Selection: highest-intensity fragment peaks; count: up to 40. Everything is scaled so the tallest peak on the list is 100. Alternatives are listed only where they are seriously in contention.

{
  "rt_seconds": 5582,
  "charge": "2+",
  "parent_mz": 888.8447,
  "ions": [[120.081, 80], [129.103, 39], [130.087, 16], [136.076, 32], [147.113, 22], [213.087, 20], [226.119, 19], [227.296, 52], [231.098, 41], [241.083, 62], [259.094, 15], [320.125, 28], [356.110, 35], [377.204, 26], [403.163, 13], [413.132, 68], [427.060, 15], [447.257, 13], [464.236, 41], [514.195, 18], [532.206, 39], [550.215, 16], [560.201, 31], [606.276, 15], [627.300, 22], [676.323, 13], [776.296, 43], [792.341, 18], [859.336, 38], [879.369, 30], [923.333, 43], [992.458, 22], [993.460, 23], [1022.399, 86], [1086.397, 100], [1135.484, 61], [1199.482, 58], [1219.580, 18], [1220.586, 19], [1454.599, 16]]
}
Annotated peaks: 147.113 = y1; 377.204 = y3; 464.236 = y4; 627.300 = y5; 776.296 = y6; 923.333 = y7; 1086.397 = y8; 1199.482 = y9; 259.094 = b2; 129.103 = y1-H2O; 130.087 = y1-NH3; 859.336 = y7-CH4SO; 1022.399 = y8-CH4SO; 1135.484 = y9-CH4SO; 1454.599 = y12-CH4SO; 241.083 = b2-H2O; 356.110 = b3-H2O; 413.132 = b4-H2O; 560.201 = b5-H2O; 231.098 = a2; 320.125 = int. DGF; 120.081 = imm. F; 136.076 = imm. Y
Ranking:
* EEDGFLYM[Oxidation]C[Methylthio]YSTEK, confident, 99%
Mods: oxidation on M8 and methylthio (MMTS) blocking on C9
Elemental formula: C76H109N15O28S3
Precursor mass error: +1.1 ppm
Matched intensity: 74%
Bonds covered: 9 of 13
Measured neutral mass: 1775.675 Da

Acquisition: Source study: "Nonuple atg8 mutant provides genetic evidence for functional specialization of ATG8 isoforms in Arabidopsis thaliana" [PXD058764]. The material is from Arabidopsis thaliana. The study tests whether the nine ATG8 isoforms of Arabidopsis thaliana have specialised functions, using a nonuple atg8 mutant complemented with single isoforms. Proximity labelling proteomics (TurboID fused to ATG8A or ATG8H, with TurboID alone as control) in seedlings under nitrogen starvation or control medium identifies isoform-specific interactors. Experimental condition: strain: Col-0; material: seedlings, 7-day-old; extract: streptavidin pull-down of biotinylated proteins, on-bead trypsin digest. Protease used: trypsin. MS/MS on Orbitrap Exploris 480, fragmentation by HCD.